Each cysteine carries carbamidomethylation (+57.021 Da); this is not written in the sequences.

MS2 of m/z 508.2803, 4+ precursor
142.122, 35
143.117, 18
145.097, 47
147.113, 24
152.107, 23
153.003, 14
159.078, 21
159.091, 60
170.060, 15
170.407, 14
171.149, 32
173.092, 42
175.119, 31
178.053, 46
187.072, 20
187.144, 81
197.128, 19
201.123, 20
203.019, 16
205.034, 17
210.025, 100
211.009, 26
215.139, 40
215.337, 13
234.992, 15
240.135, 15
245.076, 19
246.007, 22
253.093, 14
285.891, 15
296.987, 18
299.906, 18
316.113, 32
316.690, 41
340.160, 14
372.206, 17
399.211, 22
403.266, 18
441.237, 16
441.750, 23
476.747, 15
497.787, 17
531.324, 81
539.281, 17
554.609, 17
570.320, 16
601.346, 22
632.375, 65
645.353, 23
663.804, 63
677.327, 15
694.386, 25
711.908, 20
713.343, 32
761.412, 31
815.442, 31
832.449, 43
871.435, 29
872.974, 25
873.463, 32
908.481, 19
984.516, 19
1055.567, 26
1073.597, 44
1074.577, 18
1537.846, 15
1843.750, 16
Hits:
1. LTADELWKGALAETGAGAKK (confidence 0.99)
Mods: none; Chemical formula: C90H148N24O29; Precursor mass error: +3.8 ppm; Share of listed intensity explained: 40%; Bonds covered: 12 of 19; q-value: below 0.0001; Protein match: Small ribosomal subunit protein uS5m (MRPS5, P82675); Residues: 93-112; Measured neutral mass: 2029.092 Da; Residues the ladder does not order: L1-T2, E5-L6, G9-L11, G15-A16, G17-K19
Peak assignments: 147.113 is y1+, 159.091 is imm W, 187.144 is a2+, 197.128 is b2-H2O+, 215.139 is b2+, 316.113 is internal ADE, 316.690 is y7++, 372.206 is y8-H2O++, 403.266 is y4+, 531.324 is y6+, 601.346 is y13++, 632.375 is y7+, 694.386 is y14++, 761.412 is y8+, 815.442 is y16++, 832.449 is y9+, 872.974 is y17++, 908.481 is y18++, 1055.567 is y12-H2O+, 1073.597 is y12+

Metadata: Organisms in this study: Homo sapiens and Mus musculus. Digestion was done with trypsin. Source instrument: Q Exactive.